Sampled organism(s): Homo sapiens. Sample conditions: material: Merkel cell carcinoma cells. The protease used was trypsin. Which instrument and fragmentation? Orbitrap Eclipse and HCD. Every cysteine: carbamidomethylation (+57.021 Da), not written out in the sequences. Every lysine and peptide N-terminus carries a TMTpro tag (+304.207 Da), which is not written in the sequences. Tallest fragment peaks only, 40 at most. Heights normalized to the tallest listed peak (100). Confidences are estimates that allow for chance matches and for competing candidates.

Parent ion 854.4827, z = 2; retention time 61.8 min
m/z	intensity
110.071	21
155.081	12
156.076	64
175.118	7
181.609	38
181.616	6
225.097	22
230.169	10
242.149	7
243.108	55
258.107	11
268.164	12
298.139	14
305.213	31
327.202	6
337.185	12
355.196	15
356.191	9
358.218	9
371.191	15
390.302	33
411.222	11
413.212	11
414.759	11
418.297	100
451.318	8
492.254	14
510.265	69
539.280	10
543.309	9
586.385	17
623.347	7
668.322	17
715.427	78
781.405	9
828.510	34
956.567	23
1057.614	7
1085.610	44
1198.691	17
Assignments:
- y1, 156.076
- y2, 243.108
- y3, 356.191
- y4, 413.212
- y5, 510.265
- y6, 623.347
- b1, 418.297
- b3, 586.385
- b4, 715.427
- b5, 828.510
- b6, 956.567
- b7, 1085.610
- b8, 1198.691
- y2-H2O, 225.097
- y5-H2O, 492.254
- a1, 390.302
- a7, 1057.614
- internal-PG, 155.081
- internal-LQ, 242.149
- internal-QE, 258.107
- internal-LPG, 268.164
- internal-PAE, 298.139
- internal-PGLS, 355.196
- internal-ELQ, 371.191
- internal-PAEL, 411.222
- internal-PAELQ, 539.280
- internal-PAELQE, 668.322
- imm. H, 110.071
- whole tag, 305.213
Best candidate: LPAELQELPGLSH
Chance of being right: 99%
Close rivals: -
Formula: C71[13C]7H127N17[15N]2O23
Error: -1.1 ppm
Explained intensity: 86%
Protein match: DNA repair nuclease/redox regulator APEX1 (APEX1, P27695)
Position in protein: 104-116
Species: Homo sapiens
Cleavage: one end was not made by the enzyme
Residues the ladder does not order: P2-A3